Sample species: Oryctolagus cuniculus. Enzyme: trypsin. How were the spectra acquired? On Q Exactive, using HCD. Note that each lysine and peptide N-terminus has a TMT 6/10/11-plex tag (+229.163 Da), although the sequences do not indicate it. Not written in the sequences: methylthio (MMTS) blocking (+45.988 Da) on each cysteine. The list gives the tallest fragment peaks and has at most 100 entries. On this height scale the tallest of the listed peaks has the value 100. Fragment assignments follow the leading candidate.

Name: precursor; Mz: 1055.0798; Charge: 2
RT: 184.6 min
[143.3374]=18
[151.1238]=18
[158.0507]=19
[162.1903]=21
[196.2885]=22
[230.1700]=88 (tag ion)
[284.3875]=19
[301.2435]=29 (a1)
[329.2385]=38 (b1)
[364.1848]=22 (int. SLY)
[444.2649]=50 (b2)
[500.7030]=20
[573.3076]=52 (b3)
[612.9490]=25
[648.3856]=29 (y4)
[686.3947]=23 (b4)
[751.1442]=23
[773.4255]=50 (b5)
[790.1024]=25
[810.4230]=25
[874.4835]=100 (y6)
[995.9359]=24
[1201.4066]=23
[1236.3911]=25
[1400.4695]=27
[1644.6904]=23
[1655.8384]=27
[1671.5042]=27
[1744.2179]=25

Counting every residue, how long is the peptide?
A total of 15 residues.

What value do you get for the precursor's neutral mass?
2108.145 Da. Working: subtract the proton mass 1.00728 from the m/z, then multiply by 2.

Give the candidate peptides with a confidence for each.
* VDELSLYSVPEGQSK (confidence 99%)